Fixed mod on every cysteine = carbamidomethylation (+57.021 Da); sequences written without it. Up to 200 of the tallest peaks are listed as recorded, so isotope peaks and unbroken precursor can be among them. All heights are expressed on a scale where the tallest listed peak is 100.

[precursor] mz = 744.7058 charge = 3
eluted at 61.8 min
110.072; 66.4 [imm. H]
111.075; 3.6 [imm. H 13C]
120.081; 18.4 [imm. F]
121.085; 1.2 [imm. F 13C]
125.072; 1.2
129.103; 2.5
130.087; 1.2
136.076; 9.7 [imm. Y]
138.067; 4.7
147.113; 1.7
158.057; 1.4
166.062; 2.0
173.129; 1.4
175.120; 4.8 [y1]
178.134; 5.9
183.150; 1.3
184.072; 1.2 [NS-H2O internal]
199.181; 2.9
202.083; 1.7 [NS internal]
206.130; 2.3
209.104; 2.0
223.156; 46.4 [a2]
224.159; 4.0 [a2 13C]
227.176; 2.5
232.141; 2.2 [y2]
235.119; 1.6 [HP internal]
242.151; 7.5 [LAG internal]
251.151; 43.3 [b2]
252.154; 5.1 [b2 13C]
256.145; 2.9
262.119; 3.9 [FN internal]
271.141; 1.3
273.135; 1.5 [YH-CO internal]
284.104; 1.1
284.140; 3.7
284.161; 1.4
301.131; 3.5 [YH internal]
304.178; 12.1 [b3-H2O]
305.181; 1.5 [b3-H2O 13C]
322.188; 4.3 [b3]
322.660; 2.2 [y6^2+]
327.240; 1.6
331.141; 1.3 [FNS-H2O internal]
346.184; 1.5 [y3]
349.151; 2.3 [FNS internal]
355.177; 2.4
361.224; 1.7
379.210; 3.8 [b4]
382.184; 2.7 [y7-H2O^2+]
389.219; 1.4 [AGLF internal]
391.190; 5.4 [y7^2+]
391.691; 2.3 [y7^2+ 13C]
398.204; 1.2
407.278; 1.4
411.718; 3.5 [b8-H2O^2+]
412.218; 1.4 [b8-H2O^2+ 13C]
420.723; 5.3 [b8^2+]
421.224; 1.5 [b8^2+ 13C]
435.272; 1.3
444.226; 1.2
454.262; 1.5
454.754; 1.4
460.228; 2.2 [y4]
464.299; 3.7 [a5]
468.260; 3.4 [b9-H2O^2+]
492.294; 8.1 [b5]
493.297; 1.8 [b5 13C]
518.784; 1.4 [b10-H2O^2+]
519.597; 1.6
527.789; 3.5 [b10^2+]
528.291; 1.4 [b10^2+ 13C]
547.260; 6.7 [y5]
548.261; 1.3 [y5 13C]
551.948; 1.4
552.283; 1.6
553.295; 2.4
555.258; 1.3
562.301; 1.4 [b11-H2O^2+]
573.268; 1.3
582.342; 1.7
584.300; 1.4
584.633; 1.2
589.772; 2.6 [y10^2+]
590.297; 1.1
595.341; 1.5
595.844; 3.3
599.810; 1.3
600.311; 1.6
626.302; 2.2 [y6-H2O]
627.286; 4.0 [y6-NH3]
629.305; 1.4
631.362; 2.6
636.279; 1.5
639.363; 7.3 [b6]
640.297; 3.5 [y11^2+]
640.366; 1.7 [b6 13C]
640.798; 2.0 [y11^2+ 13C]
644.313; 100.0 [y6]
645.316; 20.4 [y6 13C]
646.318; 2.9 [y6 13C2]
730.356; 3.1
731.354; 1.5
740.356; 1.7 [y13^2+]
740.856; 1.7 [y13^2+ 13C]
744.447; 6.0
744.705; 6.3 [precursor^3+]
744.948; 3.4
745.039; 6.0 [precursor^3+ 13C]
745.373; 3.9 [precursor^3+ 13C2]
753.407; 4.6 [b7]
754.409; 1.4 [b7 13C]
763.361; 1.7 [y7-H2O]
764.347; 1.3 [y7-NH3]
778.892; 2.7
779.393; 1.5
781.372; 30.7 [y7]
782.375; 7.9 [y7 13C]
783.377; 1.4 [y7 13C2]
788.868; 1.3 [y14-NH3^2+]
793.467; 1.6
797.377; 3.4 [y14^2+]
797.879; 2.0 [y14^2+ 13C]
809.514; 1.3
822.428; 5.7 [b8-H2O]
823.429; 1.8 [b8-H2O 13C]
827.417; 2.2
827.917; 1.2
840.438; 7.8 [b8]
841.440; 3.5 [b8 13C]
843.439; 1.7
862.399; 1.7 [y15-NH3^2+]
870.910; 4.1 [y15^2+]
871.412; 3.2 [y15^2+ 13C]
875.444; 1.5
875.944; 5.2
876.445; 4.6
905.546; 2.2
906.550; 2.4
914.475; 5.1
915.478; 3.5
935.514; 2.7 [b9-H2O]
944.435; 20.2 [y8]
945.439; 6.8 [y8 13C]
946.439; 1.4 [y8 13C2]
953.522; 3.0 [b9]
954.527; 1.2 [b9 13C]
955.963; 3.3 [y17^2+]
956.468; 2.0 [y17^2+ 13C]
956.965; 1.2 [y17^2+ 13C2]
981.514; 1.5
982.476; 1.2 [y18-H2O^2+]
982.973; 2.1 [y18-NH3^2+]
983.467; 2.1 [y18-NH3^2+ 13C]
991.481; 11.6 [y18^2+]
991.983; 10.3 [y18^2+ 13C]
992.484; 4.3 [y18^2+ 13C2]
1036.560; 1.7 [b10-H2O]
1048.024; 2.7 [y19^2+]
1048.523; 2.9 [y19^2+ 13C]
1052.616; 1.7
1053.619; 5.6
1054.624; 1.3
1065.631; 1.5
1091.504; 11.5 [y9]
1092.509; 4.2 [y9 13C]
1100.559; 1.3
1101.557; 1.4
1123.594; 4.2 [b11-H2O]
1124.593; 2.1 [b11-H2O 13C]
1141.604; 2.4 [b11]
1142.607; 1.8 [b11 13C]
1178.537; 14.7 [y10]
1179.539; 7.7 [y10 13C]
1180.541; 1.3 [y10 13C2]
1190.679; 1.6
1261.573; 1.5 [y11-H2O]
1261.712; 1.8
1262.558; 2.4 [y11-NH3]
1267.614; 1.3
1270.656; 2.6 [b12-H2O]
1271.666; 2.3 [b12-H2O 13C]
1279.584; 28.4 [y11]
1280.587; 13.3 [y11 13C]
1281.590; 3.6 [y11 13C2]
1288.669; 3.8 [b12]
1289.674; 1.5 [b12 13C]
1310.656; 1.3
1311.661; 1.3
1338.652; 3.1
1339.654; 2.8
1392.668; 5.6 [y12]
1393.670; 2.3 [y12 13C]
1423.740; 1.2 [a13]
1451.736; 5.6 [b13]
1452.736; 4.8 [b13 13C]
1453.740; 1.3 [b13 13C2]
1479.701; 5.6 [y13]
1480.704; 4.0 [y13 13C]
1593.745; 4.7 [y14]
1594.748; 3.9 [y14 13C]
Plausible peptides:
  HLAGLFNSITSFYHPSNNGR [confident]
Monoisotopic mass: 2231.0872 Da | Precursor mass error: +3.7 ppm | Explained intensity: 83% | From protein: Proteasome activator complex subunit 4 (PSME4, Q14997) | Location: 329-348 | Taxon: Homo sapiens | Measured neutral mass: 2231.096 Da
Another precursor seems to contribute: IIAHFLIQQYLK, charge 2, m/z 743.95; its peaks: 147.113 -> y1 | 227.176 -> b2 | 435.272 -> b4 | 582.342 -> b5 | 905.546 -> y7 | 1052.616 -> y8

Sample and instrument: The sample is from Homo sapiens. Conditions of this sample: strain: HEK293; material: cells; fraction: 14. Protease used: trypsin. Precursors were fragmented using HCD.